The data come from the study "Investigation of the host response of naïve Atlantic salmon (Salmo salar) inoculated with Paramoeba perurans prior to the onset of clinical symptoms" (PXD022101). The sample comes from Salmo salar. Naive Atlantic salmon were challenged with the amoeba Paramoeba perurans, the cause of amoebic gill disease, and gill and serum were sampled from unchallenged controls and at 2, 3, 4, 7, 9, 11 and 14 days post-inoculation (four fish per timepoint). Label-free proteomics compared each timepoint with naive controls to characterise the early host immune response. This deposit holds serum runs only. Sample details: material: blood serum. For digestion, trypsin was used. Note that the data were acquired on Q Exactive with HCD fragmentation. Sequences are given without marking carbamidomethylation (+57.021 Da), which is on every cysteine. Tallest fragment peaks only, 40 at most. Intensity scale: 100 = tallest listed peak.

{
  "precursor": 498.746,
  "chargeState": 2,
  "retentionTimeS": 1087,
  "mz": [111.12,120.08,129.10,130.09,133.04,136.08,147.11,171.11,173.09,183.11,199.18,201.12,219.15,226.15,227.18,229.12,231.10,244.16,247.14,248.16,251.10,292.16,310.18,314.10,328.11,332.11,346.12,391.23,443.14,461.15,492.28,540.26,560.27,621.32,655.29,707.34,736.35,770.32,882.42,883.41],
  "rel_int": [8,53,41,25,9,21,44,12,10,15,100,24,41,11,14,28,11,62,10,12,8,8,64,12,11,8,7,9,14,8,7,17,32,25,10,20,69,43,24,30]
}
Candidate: LLDDTEYK
Chance of being right: 0.99
Molecular formula: C44H69N9O17
Explained intensity: 47%
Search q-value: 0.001
Specificity: one end was not made by the enzyme
Stretches of unproven order: T5-E6
Ions assigned: 129.10 -> y1-H2O | 130.09 -> y1-NH3 | 136.08 -> immonium Y | 147.11 -> y1 | 199.18 -> a2 | 227.18 -> b2 | 292.16 -> y2-H2O | 310.18 -> y2 | 314.10 -> internal DDT-H2O | 328.11 -> internal DTE-H2O | 332.11 -> internal DDT | 346.12 -> internal DTE | 461.15 -> internal DDTE | 540.26 -> y4 | 655.29 -> y5 | 770.32 -> y6 | 883.41 -> y7